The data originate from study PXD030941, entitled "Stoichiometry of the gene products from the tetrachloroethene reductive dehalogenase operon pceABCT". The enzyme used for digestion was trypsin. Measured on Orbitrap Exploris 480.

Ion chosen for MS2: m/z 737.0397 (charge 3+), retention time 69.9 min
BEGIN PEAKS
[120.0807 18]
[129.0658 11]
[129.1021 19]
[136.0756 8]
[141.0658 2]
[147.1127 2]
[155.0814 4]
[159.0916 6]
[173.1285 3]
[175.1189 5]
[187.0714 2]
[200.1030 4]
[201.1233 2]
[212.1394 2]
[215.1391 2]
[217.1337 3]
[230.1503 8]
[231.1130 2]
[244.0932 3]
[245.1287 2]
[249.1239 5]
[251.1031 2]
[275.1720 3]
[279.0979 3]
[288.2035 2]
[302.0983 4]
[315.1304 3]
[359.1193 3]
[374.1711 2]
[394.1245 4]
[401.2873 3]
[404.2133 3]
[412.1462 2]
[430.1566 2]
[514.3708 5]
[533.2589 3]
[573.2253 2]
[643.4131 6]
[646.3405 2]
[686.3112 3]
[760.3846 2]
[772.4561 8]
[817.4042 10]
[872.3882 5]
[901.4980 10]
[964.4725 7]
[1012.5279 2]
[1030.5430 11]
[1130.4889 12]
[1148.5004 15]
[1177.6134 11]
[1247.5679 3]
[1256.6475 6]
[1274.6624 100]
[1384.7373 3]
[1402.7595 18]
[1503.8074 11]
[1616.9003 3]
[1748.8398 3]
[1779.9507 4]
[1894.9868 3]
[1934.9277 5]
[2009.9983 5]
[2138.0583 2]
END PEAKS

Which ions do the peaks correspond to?
175.12  y(1)+
288.20  y(2)+
401.29  y(3)+
514.37  y(4)+
643.41  y(5)+
772.46  y(6)+
901.50  y(7)+
1030.54  y(8)+
1177.61  y(9)+
1274.66  y(10)+
1402.76  y(11)+
1503.81  y(12)+
1616.90  y(13)+
1779.95  y(14)+
1894.99  y(15)+
2010.00  y(16)+
2138.06  y(18)+
129.07  b(2)+
200.10  b(3)+
315.13  b(4)+
430.16  b(5)+
1012.53  y(8)-H2O+
1256.65  y(10)-H2O+
1384.74  y(11)-H2O+
412.15  b(5)-H2O+
187.07  int(AD)
212.14  int(TK-H2O)
215.14  int(LT)
217.13  int(PF-CO)
230.15  int(TK)
244.09  int(GAD)
245.13  int(PF)
251.10  int(DY-CO)
279.10  int(DY)
302.10  int(ADD)
359.12  int(GADD)
374.17  int(PFE)
394.12  int(DDY)
120.08  imm. F
136.08  imm. Y

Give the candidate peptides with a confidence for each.
#1 AGADDYLTKPFEEEELLLR: 99%

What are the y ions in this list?
y1, y2, y3, y4, y5, y6, y7, y8, y9, y10, y11, y12, y13, y14, y15, y16 and y18.

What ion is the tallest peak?
The identity of the m/z 1274.6624 peak is y(10)+: the last 10 residues (PFEEEELLLR), charge 1+.

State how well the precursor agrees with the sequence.
The expected m/z is 737.0390, making the error +1.0 ppm.